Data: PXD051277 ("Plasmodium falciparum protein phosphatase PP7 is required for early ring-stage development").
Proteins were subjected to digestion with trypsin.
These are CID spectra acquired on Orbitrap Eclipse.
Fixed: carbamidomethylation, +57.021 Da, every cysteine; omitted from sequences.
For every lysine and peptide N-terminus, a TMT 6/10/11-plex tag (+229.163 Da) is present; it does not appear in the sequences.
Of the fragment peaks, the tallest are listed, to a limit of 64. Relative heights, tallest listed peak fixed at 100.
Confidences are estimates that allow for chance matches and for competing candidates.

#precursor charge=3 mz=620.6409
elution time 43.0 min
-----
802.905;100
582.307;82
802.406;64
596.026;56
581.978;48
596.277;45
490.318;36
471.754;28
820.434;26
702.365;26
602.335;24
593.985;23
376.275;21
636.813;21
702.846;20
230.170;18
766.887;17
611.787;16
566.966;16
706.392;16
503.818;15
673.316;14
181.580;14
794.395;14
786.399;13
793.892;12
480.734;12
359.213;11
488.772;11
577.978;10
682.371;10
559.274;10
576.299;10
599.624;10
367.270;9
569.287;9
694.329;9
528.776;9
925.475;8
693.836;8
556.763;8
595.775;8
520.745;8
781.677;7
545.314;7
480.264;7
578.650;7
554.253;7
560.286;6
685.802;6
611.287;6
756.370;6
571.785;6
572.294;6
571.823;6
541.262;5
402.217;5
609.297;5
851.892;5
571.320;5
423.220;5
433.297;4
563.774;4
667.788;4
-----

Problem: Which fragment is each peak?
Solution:
cleaved tag	230.170
b1	359.213
y1	376.275
b6-H3PO4++	471.754
y6++	488.772
y2	490.318
b6++	520.745
b7-H3PO4++	528.776
y7++	545.314
b3-H3PO4	559.274
b8-H3PO4++	572.294
y8++	602.335
b9-H3PO4++	636.813
b4-H3PO4	673.316
b9++	685.802
b10-H3PO4++	693.836
y10-H3PO4++	702.365
y4	706.392
b5-H3PO4	786.399
y5	820.434

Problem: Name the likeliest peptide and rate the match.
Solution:
1) EMS[Phospho]NLRNSENK	0.99

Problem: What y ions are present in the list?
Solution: y1, y2, y4, y5, y6, y7 and y8.

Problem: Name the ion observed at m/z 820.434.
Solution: The peak at m/z 820.434 is assigned to y5, which represents the last 5 residues (NSENK), charge 1+.